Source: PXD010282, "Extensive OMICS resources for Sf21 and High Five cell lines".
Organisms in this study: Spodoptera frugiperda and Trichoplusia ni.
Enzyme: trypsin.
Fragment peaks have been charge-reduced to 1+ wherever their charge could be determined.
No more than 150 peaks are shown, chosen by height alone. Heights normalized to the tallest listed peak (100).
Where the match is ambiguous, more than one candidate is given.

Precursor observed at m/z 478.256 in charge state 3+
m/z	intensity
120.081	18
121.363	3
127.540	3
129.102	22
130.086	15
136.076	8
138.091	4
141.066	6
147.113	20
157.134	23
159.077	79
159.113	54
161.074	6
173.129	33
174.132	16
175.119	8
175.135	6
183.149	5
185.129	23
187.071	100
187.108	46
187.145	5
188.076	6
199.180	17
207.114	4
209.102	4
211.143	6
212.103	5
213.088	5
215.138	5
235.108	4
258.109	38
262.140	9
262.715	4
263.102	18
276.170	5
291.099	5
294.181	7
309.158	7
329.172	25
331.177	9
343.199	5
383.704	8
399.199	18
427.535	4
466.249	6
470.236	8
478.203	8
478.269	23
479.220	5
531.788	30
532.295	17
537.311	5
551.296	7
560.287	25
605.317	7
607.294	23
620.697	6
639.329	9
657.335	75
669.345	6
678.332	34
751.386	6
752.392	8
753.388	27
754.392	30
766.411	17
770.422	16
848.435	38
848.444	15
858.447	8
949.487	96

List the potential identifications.
DAALLTGLAHAHDK, 0.99

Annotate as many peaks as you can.
y1-H2O	129.102
y1-NH3	130.086
y1	147.113
AL-CO internal	157.134
a2	159.077
AL internal	185.129
b2	187.071
LT-CO internal	187.145
b2 iso1	188.076
AH internal	209.102
LT internal	215.138
b3	258.109
y2	262.140
TGLA internal	343.199
y3	399.199
y4	470.236
y10²⁺	531.788
y5	607.294
y6	678.332
y8	848.435
y9	949.487

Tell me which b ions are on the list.
b2 and b3.

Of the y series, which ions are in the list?
y1, y2, y3, y4, y5, y6, y8, y9 and y10.

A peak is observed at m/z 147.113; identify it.
That peak, m/z 147.113, is y1: the last residue (K), charge 1+.

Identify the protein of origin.
RING-type E3 ubiquitin transferase (LOC118273528, A0A9R0DM45, Spodoptera frugiperda), residues 735 to 748 (not unique: other genes encoding it, 2).